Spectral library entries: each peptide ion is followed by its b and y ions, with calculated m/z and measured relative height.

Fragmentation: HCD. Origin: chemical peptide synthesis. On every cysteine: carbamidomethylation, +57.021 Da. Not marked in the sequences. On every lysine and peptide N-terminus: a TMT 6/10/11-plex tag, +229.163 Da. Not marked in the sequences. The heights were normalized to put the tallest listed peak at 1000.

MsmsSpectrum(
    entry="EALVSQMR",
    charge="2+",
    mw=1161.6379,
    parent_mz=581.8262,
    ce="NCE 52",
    mass_to_charge=np.array([804.440, 729.434, 642.402, 620.318, 543.334, 521.250, 434.218, 430.250, 359.213, 306.159, 175.119]),
    i=np.array([30, 40, 150, 40, 680, 50, 40, 1000, 700, 70, 590]),
    ion=["y7", "b5", "b4", "y5", "b3", "y4", "y3", "b2", "b1", "y2", "y1"]
)

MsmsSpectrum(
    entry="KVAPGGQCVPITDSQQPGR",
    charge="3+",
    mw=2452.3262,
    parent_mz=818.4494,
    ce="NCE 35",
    mass_to_charge=np.array([1696.807, 1357.653, 1355.787, 1256.719, 1197.622, 1098.554, 1096.688, 1001.501, 968.629, 911.608, 888.417, 787.369, 783.466, 757.534, 686.497, 678.397, 672.342, 628.863, 587.428, 585.310, 549.781, 548.848, 484.818, 457.252, 456.308, 427.797, 379.270, 343.752, 329.193, 294.218, 175.119]),
    i=np.array([20, 40, 60, 70, 70, 1000, 70, 90, 40, 20, 230, 60, 20, 190, 80, 210, 280, 630, 70, 10, 40, 280, 60, 20, 40, 20, 170, 60, 110, 30, 40]),
    ion=["y16", "y12", "b9", "b8", "y11", "y10", "b7", "y9", "b6", "b5", "y8", "y7", "b11^2", "b3", "b2", "b9^2", "y6", "b8^2", "b1", "y5", "y10^2", "b7^2", "b6^2", "y4", "b5^2", "b4^2", "b3^2", "b2^2", "y3", "b1^2", "y1"]
)

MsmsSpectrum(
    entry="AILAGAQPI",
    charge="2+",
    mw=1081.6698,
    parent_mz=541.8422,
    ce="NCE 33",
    mass_to_charge=np.array([854.530, 726.471, 655.434, 598.413, 527.375, 414.291, 301.207, 229.155, 132.102]),
    i=np.array([410, 340, 340, 160, 150, 110, 50, 1000, 50]),
    ion=["b7", "b6", "b5", "b4", "b3", "b2", "b1", "y2", "y1"]
)

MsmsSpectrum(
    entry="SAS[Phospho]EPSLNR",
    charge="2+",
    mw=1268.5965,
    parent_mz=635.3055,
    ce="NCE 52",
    mass_to_charge=np.array([586.331, 489.278, 402.246, 388.239, 317.202, 289.162, 175.119]),
    i=np.array([1000, 30, 80, 290, 490, 120, 800]),
    ion=["y5", "y4", "y3", "b2", "b1", "y2", "y1"]
)

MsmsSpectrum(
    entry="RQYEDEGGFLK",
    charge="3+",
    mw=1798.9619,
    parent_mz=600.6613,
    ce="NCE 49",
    mass_to_charge=np.array([1164.548, 921.463, 879.514, 806.436, 750.471, 693.450, 677.393, 636.428, 582.778, 554.267, 525.756, 514.330, 489.360, 461.235, 403.722, 386.271, 376.276, 339.200, 257.669, 193.639]),
    i=np.array([30, 120, 20, 70, 50, 30, 30, 60, 60, 80, 70, 40, 480, 560, 170, 400, 1000, 60, 130, 160]),
    ion=["b8", "b5", "y6", "b4", "y5", "y4", "b3", "y3", "b8^2", "b7^2", "b6^2", "b2", "y2", "b5^2", "b4^2", "b1", "y1", "b3^2", "b2^2", "b1^2"]
)

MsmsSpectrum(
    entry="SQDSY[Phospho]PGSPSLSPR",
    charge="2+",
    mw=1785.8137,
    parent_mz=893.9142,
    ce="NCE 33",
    mass_to_charge=np.array([1612.709, 1515.657, 1428.625, 1342.568, 1315.541, 1227.541, 1140.509, 1131.456, 1044.424, 897.479, 890.349, 800.426, 743.405, 656.373, 647.320, 560.288, 559.320, 472.288, 445.261, 359.204, 317.202, 272.172, 175.119]),
    i=np.array([40, 30, 40, 70, 10, 400, 30, 90, 60, 470, 340, 20, 110, 520, 160, 1000, 90, 130, 200, 330, 210, 510, 150]),
    ion=["b13", "b12", "b11", "y12", "b10", "y11", "y10", "b8", "b7", "y9", "b5", "y8", "y7", "y6", "b4", "b3", "y5", "y4", "b2", "y3", "b1", "y2", "y1"]
)

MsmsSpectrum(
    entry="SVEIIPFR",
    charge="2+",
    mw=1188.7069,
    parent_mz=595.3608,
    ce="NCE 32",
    mass_to_charge=np.array([1015.603, 873.519, 868.534, 774.451, 771.481, 658.397, 645.408, 545.313, 532.324, 419.240, 416.271, 322.187, 317.202, 175.119]),
    i=np.array([210, 190, 50, 180, 1000, 870, 270, 580, 90, 240, 100, 20, 180, 520]),
    ion=["b7", "y7", "b6", "y6", "b5", "b4", "y5", "b3", "y4", "y3", "b2", "y2", "b1", "y1"]
)

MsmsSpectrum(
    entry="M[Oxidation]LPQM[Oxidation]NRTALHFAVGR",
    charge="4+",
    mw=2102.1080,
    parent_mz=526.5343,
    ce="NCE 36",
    mass_to_charge=np.array([863.962, 807.420, 799.457, 777.908, 715.401, 709.378, 694.864, 686.373, 652.836, 621.347, 617.318, 576.310, 566.794, 564.325, 549.314, 538.616, 518.941, 490.290, 486.275, 414.567, 402.246, 400.232, 377.206, 343.690, 331.209, 275.161, 232.140, 175.119]),
    i=np.array([10, 30, 20, 50, 20, 430, 20, 110, 210, 210, 20, 10, 10, 10, 1000, 40, 30, 150, 20, 10, 810, 10, 70, 220, 260, 40, 80, 130]),
    ion=["y15^2", "y14^2", "y7", "b11^2", "b4", "b10^2", "y12^2", "y6", "b9^2", "y11^2", "b8^2", "y15^3", "b7^2", "y10^2", "y5", "y14^3", "b11^3", "b2", "y9^2", "y11^3", "y4", "y7^2", "b1", "y6^2", "y3", "y5^2", "y2", "y1"]
)

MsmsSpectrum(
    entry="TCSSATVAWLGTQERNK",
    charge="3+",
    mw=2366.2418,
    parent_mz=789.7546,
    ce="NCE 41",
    mass_to_charge=np.array([1431.791, 1360.753, 1193.582, 1174.674, 1061.590, 1007.503, 936.466, 837.397, 736.350, 716.399, 680.880, 665.313, 646.420, 587.841, 578.281, 531.299, 491.249, 490.319, 388.235, 376.276, 331.218, 323.714]),
    i=np.array([220, 190, 80, 180, 330, 440, 340, 590, 370, 90, 50, 230, 100, 50, 140, 60, 130, 150, 50, 1000, 280, 90]),
    ion=["y10", "y9", "b9", "y8", "y7", "b8", "b7", "b6", "b5", "y10^2", "y9^2", "b4", "y3", "y8^2", "b3", "y7^2", "b2", "y2", "y4^2", "y1", "b1", "y3^2"]
)

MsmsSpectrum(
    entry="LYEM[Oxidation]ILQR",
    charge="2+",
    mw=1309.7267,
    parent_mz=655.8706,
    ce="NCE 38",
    mass_to_charge=np.array([1008.564, 968.487, 895.480, 782.396, 676.381, 635.360, 529.346, 506.318, 416.262, 343.254, 303.178, 175.119]),
    i=np.array([40, 40, 110, 250, 20, 600, 130, 300, 140, 630, 90, 1000]),
    ion=["b6", "y7", "b5", "b4", "y5", "b3", "y4", "b2", "y3", "b1", "y2", "y1"]
)

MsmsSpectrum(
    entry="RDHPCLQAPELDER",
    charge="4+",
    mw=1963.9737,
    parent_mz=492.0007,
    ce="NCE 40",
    mass_to_charge=np.array([1008.525, 829.405, 758.368, 735.410, 661.315, 638.357, 604.314, 568.795, 532.273, 504.766, 501.298, 448.224, 419.188, 386.271, 379.688, 379.533, 368.209, 319.682, 304.162, 299.152, 251.153, 175.119]),
    i=np.array([30, 60, 450, 10, 320, 180, 80, 550, 300, 330, 280, 950, 160, 40, 130, 10, 140, 320, 1000, 60, 110, 390]),
    ion=["b6", "y7", "y6", "b4", "y5", "b3", "b8^2", "b7^2", "y4", "b6^2", "b2", "b5^2", "y3", "b1", "y6^2", "b7^3", "b4^2", "b3^2", "y2", "b5^3", "b2^2", "y1"]
)